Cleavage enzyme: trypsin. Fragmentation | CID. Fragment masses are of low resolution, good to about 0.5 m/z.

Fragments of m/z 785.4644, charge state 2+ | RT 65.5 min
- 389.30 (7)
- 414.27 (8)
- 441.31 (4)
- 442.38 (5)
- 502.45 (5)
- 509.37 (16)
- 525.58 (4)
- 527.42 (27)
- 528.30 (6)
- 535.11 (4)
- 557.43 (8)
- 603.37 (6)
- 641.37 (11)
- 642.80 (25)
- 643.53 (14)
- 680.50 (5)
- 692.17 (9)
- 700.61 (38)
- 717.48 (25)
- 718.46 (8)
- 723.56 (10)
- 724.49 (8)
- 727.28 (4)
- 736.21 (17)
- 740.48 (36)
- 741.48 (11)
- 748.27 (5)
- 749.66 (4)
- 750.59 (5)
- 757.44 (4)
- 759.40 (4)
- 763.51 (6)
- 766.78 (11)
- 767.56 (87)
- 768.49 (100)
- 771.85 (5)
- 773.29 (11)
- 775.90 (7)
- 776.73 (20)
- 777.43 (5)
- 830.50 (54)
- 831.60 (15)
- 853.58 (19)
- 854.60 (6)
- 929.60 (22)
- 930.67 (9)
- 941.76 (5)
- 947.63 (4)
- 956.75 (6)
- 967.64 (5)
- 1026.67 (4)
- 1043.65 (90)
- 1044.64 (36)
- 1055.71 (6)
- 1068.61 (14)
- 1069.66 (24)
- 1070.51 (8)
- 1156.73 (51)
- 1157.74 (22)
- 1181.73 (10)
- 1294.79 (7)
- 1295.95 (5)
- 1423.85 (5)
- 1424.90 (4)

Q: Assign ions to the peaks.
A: y3 +LEK at 389.30, y4 +L at 502.45, y5 +T at 603.37, y6 +N at 717.48, y7 +I at 830.50, y8 +V at 929.60, y9 +N at 1043.65, y10 +L at 1156.73, y11(2+) +K at 642.80, y12(2+) +D at 700.61, y13(2+) +A at 736.21, b4 at 414.27, b5 +L at 527.42, b6 +N at 641.37, b7 +V at 740.48, b8 +I at 853.58, b9 +N at 967.64, b10 +T at 1068.61, b11 +L at 1181.73, b12 +L at 1294.79, b13 +E at 1423.85, y9-17 at 1026.67, b5-18 at 509.37, parent-18(2+) at 776.73, b5 M+1 at 528.30, y6 M+1 at 718.46, b7 M+1 at 741.48, y7 M+1 at 831.60, b8 M+1 at 854.60, y8 M+1 at 930.67, y9 M+1 at 1044.64, y10 M+1 at 1157.74, b12 M+1 at 1295.95, b13 M+1 at 1424.90

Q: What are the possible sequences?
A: VADKLNVINTLLEK (confidence 99%)

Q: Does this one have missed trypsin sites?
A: The enzyme failed to cut after K4, giving a count of 1.

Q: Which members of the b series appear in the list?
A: b4, b5, b6, b7, b8, b9, b10, b11, b12 and b13.

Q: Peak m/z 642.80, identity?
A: That peak, m/z 642.80, is y11(2+): the last 11 residues (KLNVINTLLEK), charge 2+.

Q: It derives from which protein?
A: Phosphoglycerate kinase (pgk, A0A1M6EF15, Butyrivibrio fibrisolvens), residues 211 to 224.